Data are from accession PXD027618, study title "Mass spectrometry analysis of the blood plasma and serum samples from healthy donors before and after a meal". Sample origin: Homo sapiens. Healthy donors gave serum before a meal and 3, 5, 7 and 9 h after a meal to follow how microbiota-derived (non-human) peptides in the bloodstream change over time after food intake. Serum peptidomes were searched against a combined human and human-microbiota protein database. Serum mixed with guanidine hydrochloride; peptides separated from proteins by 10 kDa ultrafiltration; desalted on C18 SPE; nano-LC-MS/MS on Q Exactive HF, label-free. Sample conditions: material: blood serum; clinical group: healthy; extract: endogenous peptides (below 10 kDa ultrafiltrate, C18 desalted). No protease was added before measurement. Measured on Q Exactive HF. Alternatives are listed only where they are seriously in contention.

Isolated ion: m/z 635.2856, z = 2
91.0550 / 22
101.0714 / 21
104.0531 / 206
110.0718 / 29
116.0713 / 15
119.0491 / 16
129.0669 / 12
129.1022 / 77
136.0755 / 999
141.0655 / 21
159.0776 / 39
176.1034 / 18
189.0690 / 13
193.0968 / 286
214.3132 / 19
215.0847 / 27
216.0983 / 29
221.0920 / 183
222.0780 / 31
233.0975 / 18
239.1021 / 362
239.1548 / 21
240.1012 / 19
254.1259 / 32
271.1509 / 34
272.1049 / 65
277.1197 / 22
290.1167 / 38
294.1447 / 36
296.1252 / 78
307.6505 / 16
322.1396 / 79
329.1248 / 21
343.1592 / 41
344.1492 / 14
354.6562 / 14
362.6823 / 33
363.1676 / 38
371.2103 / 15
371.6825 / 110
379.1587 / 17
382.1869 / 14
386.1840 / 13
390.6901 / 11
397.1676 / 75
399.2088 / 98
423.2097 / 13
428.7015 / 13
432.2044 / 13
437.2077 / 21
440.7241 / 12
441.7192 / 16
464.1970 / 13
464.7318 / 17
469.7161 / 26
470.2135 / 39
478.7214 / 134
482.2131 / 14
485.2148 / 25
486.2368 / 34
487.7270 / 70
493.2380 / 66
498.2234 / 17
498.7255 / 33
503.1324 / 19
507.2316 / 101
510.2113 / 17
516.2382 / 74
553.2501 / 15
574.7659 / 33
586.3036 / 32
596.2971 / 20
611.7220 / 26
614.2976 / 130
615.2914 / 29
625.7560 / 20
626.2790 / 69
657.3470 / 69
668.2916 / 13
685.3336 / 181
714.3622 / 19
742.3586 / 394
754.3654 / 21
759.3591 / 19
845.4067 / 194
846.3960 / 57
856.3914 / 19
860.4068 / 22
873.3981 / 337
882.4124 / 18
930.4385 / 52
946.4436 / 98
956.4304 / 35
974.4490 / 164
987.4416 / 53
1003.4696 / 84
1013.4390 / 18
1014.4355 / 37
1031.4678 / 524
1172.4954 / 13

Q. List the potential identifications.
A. NRGASQAGMTGYG
Confidence: secure

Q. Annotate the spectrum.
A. 101.0714 (Q immonium); 104.0531 (M immonium); 129.0669 (int. GA); 136.0755 (Y immonium); 141.0655 (int. AS-H2O); 159.0776 (int. AS); 189.0690 (int. GM); 216.0983 (int. SQ); 221.0920 (y2-H2O); 239.1021 (y2); 254.1259 (b2-NH3); 271.1509 (b2); 272.1049 (int. GMT-H2O); 290.1167 (int. GMT); 296.1252 (y3); 307.6505 (b6++); 322.1396 (int. TGY); 362.6823 (b8-H2O++); 363.1676 (b8-NH3++); 371.6825 (b8++); 379.1587 (y4-H2O); 382.1869 (b4-NH3); 397.1676 (y4); 399.2088 (b4); 437.2077 (b9++); 478.7214 (b10-H2O++); 486.2368 (b5); 487.7270 (b10++); 507.2316 (b11-H2O++); 516.2382 (b11++); 586.3036 (a6); 596.2971 (b6-H2O); 614.2976 (b6); 626.2790 (prec-H2O++); 685.3336 (b7); 714.3622 (a8); 742.3586 (b8); 845.4067 (a9); 873.3981 (b9); 956.4304 (b10-H2O); 974.4490 (b10); 1003.4696 (a11); 1014.4355 (b11-NH3); 1031.4678 (b11)

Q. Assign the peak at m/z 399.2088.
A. m/z 399.2088 is identified as b4, representing the first 4 residues (NRGA), charge 1+.

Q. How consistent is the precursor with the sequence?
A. Calc. m/z 635.2857, error -0.1 ppm.

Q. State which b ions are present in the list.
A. b2, b4, b5, b6, b7, b8, b9, b10 and b11.

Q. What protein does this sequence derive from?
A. Transgelin-2 (TAGLN2, P37802), residues 181 to 193; it is shared, with other genes numbering 1.